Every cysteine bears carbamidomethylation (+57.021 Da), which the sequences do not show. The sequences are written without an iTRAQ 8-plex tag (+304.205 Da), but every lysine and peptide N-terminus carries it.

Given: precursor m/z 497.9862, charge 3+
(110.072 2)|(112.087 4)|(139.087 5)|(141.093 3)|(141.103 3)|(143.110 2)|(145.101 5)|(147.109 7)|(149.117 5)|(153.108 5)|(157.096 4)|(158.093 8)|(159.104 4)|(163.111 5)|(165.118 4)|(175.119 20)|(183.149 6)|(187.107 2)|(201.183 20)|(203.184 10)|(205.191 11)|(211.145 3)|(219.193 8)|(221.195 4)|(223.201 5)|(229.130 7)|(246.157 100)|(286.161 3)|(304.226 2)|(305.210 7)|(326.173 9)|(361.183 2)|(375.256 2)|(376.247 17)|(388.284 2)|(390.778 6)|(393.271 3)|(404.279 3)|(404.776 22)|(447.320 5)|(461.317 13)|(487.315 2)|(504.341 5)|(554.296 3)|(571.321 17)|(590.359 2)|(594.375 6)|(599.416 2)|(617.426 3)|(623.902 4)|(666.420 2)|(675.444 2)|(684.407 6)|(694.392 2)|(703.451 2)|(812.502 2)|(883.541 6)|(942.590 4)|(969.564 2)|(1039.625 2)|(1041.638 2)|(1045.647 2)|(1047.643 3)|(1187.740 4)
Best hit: AKLPLDAR, very high, 99%
PTMs: only the fixed ones
Molecular formula: C53[13C]14H118N18[15N]2O17
Mass error: -1.8 ppm
Bond coverage: 6 of 7
Stretches of unproven order: P4-L5
Assignments:
112.087 → imm R-17
158.093 → y1-17
175.119 → y1
183.149 → int LP-28
211.145 → int LP
229.130 → y2-17
246.157 → y2
286.161 → y5^2
305.210 → intact tag
326.173 → int PLD
361.183 → y3
376.247 → b1
404.776 → b2^2
461.317 → b3^2
554.296 → y5-17
571.321 → y5
623.902 → b6^2
684.407 → y6

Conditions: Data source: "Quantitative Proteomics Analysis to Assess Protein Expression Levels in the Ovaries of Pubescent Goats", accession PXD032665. The sample was obtained from Capra hircus. Ovarian proteins extracted, trypsin digested, iTRAQ labelled and pooled; Easy-nLC 1200 C18 nano-LC (60 min gradient) coupled to Orbitrap Exploris 480, nano-ESI positive, data-dependent acquisition with HCD. Sample conditions: strain: Anhui white goat; material: ovary; itraq mix: prepubertal and pubertal ovaries. Digest: trypsin.